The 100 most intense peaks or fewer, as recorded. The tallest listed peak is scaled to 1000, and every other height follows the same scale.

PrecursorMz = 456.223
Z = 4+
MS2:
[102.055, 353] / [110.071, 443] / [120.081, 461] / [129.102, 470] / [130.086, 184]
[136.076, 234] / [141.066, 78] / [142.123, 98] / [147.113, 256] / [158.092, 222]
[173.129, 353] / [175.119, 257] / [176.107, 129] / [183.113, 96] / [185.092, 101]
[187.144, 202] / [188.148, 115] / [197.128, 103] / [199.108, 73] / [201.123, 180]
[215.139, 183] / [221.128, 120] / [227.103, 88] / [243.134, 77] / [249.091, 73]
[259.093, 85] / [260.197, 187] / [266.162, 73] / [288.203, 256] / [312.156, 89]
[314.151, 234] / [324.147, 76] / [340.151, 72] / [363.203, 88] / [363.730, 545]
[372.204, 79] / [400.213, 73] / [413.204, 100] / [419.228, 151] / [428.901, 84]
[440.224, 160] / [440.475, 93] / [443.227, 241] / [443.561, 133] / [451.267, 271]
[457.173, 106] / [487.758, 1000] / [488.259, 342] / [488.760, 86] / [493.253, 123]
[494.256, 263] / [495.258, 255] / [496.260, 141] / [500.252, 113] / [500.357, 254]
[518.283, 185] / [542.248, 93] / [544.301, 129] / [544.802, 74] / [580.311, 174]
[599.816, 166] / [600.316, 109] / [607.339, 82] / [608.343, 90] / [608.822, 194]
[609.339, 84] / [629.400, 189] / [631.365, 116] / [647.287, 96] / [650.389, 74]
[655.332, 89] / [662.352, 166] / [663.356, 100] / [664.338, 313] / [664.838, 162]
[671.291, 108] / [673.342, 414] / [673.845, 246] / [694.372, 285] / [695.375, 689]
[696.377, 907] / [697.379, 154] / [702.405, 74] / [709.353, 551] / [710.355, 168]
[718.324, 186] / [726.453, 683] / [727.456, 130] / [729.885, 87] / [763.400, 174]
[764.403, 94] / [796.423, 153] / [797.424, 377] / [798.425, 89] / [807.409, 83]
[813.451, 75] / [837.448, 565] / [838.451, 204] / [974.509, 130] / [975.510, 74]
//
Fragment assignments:
- imm E, 102.055
- imm H, 110.071
- imm Y, 136.076
- y1-NH3, 158.092
- y1, 175.119
- a2, 249.091
- y2, 288.203
- y8(3+), 363.203
- b4-CH4SO, 413.204
- y6(2+), 419.228
- p-CH4SO(4+), 440.224
- p-CH4SO(4+) isotope, 440.475
- y3, 451.267
- y7(2+), 487.758
- y7(2+) isotope, 488.259
- y7(2+) 2nd isotope, 488.760
- b5-CH4SO, 542.248
- y8(2+), 544.301
- y8(2+) isotope, 544.802
- y4, 580.311
- y9-H2O(2+), 599.816
- y9-H2O(2+) isotope, 600.316
- y9(2+), 608.822
- y10-H2O(2+), 664.338
- y10-H2O(2+) isotope, 664.838
- b6-CH4SO, 671.291
- y10(2+), 673.342
- y10(2+) isotope, 673.845
- y5, 709.353
- y5 isotope, 710.355
- y11(2+), 729.885
- y6, 837.448
- y6 isotope, 838.451
- y7, 974.509
- y7 isotope, 975.510
Best match: M(+15.99)ESLEEIHKEEYLR
Reliability: 0.99
Modified residues: oxidation on M1
Formula: C78H124N20O28S
Bonds covered: 11 of 13
Residues whose order the peaks leave open: M1-S3

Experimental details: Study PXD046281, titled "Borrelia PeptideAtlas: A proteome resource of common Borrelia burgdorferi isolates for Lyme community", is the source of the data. The material is from Borreliella burgdorferi. Sample details: run type: fraction series; strain: B31-5A4; extract: total proteome, high pH reversed-phase fractionation; fraction: fraction 11.